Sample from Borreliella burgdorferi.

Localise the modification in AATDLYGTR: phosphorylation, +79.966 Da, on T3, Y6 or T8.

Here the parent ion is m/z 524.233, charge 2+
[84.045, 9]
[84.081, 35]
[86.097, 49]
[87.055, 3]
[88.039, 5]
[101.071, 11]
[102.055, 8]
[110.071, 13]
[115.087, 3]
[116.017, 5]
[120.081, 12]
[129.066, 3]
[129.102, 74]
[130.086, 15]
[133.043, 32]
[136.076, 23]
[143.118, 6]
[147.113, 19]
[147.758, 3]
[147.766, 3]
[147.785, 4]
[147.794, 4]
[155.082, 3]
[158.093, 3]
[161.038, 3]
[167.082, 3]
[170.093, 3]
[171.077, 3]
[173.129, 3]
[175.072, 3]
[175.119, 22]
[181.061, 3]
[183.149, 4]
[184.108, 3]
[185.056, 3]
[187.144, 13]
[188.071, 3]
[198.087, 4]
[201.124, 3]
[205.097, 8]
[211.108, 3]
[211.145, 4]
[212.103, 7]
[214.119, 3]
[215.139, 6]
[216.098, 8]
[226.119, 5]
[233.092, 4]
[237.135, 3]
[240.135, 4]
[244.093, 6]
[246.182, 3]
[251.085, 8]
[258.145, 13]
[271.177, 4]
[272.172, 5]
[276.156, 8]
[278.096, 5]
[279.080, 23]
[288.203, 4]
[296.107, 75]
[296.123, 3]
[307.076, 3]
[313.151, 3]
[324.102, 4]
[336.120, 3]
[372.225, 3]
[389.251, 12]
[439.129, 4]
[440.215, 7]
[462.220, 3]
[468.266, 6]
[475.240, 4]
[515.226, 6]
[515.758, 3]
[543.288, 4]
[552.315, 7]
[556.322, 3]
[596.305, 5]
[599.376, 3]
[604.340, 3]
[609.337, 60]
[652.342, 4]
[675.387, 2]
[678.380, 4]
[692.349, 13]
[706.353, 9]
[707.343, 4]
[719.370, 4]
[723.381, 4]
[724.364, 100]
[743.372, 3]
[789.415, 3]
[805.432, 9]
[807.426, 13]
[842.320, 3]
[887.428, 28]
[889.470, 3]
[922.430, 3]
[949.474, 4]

T3 carries the modification: AAT(ph)DLYGTR. Compatible with b3 at 324.102, y5 at 609.337 and y6 at 724.364: T3. Not compatible: Y6. y2 at 276.156, y5 at 609.337 and y6 at 724.364 will fit T3 but will not fit T8.

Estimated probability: 0.98
Marked peaks: 86.097 immonium L/I | 88.039 immonium D | 115.087 a2 | 136.076 immonium Y | 158.093 y1-NH3 | 175.119 y1 | 226.119 b3-H3PO4 | 276.156 y2 | 296.107 a3 | 324.102 b3 | 439.129 b4 | 475.240 p-H3PO4^2 | 515.226 p-H2O^2 | 609.337 y5 | 706.353 y6-H2O | 707.343 y6-NH3 | 724.364 y6 | 807.426 y7-H3PO4